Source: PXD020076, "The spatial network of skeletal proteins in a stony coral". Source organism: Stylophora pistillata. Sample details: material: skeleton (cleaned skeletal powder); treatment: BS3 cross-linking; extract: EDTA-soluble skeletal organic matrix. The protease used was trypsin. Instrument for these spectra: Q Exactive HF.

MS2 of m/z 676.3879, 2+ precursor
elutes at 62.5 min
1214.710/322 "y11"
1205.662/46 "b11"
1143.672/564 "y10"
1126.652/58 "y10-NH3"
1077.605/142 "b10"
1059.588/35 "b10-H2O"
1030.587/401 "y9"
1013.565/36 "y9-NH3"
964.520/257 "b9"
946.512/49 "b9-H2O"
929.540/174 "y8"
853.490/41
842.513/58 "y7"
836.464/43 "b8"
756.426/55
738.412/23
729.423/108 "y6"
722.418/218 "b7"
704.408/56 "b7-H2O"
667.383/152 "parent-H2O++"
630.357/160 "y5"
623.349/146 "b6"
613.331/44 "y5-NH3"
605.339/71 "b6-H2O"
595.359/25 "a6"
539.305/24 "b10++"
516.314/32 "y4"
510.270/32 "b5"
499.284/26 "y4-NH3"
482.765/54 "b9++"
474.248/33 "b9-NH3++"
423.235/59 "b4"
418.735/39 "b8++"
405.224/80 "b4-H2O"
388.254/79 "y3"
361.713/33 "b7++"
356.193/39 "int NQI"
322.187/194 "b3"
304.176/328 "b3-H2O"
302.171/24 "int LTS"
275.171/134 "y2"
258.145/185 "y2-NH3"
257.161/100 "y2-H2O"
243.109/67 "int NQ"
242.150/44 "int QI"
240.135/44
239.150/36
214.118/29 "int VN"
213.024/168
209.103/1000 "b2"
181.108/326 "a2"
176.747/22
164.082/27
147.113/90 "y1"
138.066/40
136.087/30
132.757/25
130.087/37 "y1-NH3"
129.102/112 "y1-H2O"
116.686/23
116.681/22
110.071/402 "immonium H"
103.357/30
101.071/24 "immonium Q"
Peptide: HALTSLVNQIQK
Estimated probability: 99%
Mods: none | Molecular formula: C59H102N18O18 | Mass error: -0.5 ppm | Explained intensity: 92% | Protein match: Uncharacterized protein (AWC38_SpisGene4292, A0A2B4SPA7) | Species: Stylophora pistillata | Measured neutral mass: 1350.761 Da | Order not shown by the fragments: none